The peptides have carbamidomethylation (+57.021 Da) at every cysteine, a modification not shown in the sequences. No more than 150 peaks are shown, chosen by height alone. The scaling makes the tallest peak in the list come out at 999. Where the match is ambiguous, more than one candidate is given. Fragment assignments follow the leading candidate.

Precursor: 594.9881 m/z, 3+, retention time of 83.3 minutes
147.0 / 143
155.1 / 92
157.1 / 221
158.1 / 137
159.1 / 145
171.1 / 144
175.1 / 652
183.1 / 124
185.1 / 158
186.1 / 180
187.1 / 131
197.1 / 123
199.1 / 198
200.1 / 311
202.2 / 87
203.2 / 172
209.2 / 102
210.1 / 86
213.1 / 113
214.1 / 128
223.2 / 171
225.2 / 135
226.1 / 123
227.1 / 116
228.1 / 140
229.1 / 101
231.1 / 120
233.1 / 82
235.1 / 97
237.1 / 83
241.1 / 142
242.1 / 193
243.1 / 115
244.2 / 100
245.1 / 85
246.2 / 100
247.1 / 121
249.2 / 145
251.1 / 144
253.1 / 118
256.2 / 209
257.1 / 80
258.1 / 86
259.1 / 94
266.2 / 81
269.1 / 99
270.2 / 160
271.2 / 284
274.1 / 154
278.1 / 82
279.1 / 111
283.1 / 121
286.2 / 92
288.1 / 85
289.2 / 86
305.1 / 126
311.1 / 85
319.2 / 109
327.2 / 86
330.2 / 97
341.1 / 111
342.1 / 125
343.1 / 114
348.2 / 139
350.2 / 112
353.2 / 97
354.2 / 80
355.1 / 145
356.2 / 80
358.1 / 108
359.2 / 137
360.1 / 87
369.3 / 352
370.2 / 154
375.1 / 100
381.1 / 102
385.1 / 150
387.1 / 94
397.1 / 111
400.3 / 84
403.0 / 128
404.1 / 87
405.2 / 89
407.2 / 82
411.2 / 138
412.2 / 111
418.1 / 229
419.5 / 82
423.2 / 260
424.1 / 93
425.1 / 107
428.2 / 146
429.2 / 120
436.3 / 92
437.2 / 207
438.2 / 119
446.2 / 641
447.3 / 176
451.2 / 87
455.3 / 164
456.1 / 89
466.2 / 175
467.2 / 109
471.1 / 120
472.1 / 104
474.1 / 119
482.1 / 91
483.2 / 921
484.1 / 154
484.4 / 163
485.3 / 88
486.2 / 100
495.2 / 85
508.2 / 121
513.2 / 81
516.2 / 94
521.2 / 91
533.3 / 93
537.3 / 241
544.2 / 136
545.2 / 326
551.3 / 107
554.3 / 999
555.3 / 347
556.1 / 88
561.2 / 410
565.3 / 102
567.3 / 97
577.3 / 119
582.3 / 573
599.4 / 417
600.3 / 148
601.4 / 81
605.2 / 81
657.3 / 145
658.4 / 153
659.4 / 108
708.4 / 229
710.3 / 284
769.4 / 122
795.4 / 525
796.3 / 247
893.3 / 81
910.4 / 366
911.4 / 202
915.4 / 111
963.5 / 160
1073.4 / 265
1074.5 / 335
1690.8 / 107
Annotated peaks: 157.1 (y1-H2O); 175.1 (y1); 185.1 (b3++); 242.1 (a2 or b4++); 253.1 (b2-NH3); 270.2 (b2); 271.2 (y2-NH3); 288.1 (y2); 359.2 (y3); 369.3 (b3); 437.2 (b7++); 446.2 (y4); 447.3 (y4 isotope); 483.2 (b4); 484.1 (b4 isotope); 544.2 (y5-NH3); 554.3 (a5); 561.2 (y5); 565.3 (b5-NH3); 582.3 (b5); 708.4 (y6); 710.3 (b6); 795.4 (y7); 796.3 (y7 isotope); 910.4 (y8); 911.4 (y8 isotope); 1073.4 (y9)
Best hit: RLVNVKYDSFDSALR
Est. probability: 99%
Close rivals: none
Calculated mass: 1781.9424 Da; Precursor error: +0.0 ppm; Explained intensity: 36%; Bonds covered: 13 of 14; Protein: D-2-hydroxyglutarate dehydrogenase (ydiJ, P77748); Residues: 286-300; Organism: Escherichia coli; Measured neutral mass: 1781.942 Da

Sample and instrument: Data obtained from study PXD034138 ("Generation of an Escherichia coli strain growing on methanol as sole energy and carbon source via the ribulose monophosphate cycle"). Source organism: Escherichia coli. Sample details: material: cells. Digest: trypsin. The mass spectrometer was Orbitrap Fusion Lumos. Fragments were measured at unit resolution, so match them within 0.5 m/z.